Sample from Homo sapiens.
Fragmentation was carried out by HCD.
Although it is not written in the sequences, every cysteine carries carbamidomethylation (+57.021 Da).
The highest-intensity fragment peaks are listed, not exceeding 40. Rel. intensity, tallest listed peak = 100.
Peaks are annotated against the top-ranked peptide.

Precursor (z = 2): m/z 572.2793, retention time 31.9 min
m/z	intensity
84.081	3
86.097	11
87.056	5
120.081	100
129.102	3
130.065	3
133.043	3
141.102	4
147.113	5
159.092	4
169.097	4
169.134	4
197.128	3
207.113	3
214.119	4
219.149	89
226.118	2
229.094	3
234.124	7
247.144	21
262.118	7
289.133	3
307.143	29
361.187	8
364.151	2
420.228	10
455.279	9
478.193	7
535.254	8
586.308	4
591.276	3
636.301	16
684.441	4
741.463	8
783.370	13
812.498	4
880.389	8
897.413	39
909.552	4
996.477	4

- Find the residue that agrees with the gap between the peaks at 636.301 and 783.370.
  A difference of 147.069 is observed; it matches phenylalanine (F), residue mass 147.068.

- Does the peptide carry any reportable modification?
  No, there is none to report.

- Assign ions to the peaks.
  84.081  imm K-NH3
86.097  imm L/I
87.056  imm N
120.081  imm F
129.102  y1-H2O
133.043  imm C(cam)
147.113  y1
214.119  internal VN
219.149  a2
234.124  internal NF-CO
247.144  b2
262.118  internal NF
289.133  y2-H2O
307.143  y2
361.187  b3
364.151  internal FTD
420.228  y3
478.193  internal NFTD
535.254  y4
636.301  y5
783.370  y6
880.389  y7-NH3
897.413  y7
996.477  y8

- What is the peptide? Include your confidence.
  FVNFTDICK 99%

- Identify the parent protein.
  Eukaryotic translation initiation factor 2 subunit 2 (EIF2S2, P20042), residues 219 to 227.

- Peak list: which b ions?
  b2 and b3.